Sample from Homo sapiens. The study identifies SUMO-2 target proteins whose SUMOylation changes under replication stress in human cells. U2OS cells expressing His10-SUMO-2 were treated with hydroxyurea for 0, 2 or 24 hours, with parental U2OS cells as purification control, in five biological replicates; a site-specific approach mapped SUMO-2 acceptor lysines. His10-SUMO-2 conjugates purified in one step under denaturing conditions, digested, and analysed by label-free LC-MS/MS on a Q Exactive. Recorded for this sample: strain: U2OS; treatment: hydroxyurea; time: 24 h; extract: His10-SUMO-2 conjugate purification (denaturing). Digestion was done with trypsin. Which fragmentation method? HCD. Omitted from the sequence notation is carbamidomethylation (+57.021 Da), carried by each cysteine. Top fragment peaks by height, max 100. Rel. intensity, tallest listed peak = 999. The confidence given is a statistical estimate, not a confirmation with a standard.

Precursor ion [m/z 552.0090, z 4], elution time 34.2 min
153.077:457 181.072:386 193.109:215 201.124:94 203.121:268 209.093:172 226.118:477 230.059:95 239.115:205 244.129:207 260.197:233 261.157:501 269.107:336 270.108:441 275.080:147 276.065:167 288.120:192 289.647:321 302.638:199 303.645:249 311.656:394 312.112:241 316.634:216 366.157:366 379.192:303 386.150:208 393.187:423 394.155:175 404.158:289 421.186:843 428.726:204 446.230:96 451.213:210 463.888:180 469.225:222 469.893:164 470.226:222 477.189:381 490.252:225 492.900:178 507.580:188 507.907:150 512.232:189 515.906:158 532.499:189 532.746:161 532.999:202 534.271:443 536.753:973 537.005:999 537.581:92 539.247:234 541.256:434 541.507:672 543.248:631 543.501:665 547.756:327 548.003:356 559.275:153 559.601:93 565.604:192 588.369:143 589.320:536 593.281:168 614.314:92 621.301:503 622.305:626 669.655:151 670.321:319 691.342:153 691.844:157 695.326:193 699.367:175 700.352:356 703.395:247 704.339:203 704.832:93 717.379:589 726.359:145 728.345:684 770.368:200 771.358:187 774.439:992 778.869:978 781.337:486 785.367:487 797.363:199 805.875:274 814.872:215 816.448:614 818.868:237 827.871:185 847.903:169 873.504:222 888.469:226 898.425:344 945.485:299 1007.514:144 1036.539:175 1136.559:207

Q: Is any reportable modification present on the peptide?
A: Yes, report carbamylation on the N-terminus.

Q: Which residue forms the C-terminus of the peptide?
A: Lysine, symbol K.

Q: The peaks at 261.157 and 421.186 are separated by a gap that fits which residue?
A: A gap of 160.029 fits cysteine (C) with carbamidomethylation, residue mass 160.031.

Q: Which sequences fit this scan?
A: (+43.01)-HMVTHTGVRAYQCSICNK
Posterior probability: 0.99
Lower-ranked matches: none in contention

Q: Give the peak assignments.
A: {"153.077": "a1", "181.072": "b1", "244.129": "y2-NH3", "261.157": "y2", "302.638": "y5-NH3++", "312.112": "b2", "404.158": "y3-NH3", "421.186": "y3", "469.225": "int(MVTH)", "512.232": "b4", "534.271": "y4", "547.756": "parent-NH3++++", "548.003": "parent-NH3++++ isotope", "621.301": "y5", "704.339": "b12-NH3++", "728.345": "y12++", "778.869": "y13++", "781.337": "y6", "827.871": "b14-NH3++"}

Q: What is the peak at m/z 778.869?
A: m/z 778.869 is y13++: the last 13 residues (TGVRAYQCSICNK), charge 2+.

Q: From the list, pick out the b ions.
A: b1, b2 and b4.